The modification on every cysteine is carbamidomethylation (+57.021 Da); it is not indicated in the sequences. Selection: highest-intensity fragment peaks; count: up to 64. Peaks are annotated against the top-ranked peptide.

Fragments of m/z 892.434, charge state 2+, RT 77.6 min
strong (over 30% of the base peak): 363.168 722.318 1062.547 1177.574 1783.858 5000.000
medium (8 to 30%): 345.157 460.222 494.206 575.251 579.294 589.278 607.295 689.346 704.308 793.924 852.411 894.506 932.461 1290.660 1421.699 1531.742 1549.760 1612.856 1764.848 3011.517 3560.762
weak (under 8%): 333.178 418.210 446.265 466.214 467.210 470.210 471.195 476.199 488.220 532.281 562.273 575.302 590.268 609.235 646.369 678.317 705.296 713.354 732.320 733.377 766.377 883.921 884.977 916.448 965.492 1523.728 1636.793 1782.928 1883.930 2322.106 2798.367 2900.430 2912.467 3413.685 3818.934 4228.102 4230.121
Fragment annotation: 333.178: y3, 345.157: b3-H2O, 363.168: b3, 446.265: y4, 460.222: int(SQML), 466.214: a4, 476.199: b4-H2O, 488.220: int(QMLD), 494.206: b4, 575.302: y5, 579.294: a5, 589.278: b5-H2O, 590.268: b5-NH3, 607.295: b5, 689.346: y6, 704.308: b6-H2O, 705.296: b6-NH3, 722.318: b6, 766.377: y13-H2O(2+), 852.411: y7, 883.921: precursor-NH3(2+), 932.461: b8, 965.492: y8, 1062.547: y9, 1177.574: y10, 1290.660: y11, 1421.699: y12, 1531.742: y13-H2O, 1549.760: y13, 1636.793: y14, 1783.858: precursor
Matches:
1. FSQMLDPIYNELADK (99%)
Calculated monoisotopic mass: 1782.8498 Da
Matched intensity: 68%
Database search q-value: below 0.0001
Stretches of unproven order: A13-K15

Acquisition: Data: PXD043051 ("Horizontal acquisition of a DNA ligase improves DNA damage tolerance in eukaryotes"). The biological source of the sample is Adineta vaga. Sample conditions: material: whole animal soluble protein extract. Digestion protease: trypsin. Data acquired on timsTOF Pro.